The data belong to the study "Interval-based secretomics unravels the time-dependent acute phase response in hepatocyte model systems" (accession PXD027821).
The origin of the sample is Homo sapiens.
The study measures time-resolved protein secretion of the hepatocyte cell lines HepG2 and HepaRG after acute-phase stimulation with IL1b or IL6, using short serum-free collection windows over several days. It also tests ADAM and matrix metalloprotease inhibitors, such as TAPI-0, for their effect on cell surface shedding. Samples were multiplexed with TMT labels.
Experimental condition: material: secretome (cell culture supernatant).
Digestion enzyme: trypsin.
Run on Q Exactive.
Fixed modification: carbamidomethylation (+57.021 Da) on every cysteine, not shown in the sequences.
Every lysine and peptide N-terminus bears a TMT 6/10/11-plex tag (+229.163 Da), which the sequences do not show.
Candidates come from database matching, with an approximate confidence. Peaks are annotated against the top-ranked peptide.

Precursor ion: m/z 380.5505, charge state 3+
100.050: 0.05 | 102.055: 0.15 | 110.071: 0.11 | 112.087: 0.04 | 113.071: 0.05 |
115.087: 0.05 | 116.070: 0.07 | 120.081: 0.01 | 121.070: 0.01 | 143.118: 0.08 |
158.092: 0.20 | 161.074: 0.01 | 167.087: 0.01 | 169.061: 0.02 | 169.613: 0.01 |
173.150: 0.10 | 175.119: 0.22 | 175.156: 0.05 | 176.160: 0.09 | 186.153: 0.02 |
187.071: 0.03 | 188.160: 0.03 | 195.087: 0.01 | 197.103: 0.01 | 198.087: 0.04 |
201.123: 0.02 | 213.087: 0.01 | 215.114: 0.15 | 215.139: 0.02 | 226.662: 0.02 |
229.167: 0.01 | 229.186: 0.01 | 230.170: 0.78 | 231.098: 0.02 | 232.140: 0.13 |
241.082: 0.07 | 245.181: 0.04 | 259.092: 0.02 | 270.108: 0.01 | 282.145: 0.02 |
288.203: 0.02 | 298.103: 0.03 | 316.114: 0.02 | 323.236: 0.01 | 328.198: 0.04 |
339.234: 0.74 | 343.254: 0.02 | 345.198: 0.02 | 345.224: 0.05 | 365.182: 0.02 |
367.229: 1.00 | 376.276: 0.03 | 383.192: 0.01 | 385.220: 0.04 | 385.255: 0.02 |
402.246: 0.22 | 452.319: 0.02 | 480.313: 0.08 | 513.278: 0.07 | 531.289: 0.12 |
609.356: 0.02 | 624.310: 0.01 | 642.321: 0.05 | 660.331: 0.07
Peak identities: 175.119 [y1 +R]; 232.140 [y2 +G]; 345.224 [y3 +L]; 402.246 [y4 +G]; 531.289 [y5 +E]; 660.331 [y6 +E]; 367.229 [b1 +H]; 480.313 [b2 +I]; 609.356 [b3 +E]; 158.092 [y1-NH3]; 215.114 [y2-NH3]; 328.198 [y3-NH3]; 385.220 [y4-NH3]; 513.278 [y5-H2O]; 642.321 [y6-H2O]; 339.234 [a1]; 452.319 [a2]; 169.061 [EG-H2O internal]; 187.071 [EG internal]; 231.098 [EE-CO internal]; 241.082 [EE-H2O internal]; 259.092 [EE internal]; 298.103 [EEG-H2O internal]; 316.114 [EEG internal]; 102.055 [imm E]; 110.071 [imm H]; 112.087 [imm R-NH3]; 230.170 [whole tag]
First choice: HIEEGLGR
How sure: almost certain
Calculated mass: 1138.6298 Da; Precursor mass error: -0.1 ppm; Matched intensity: 81%; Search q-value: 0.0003; Residues whose order the peaks leave open: none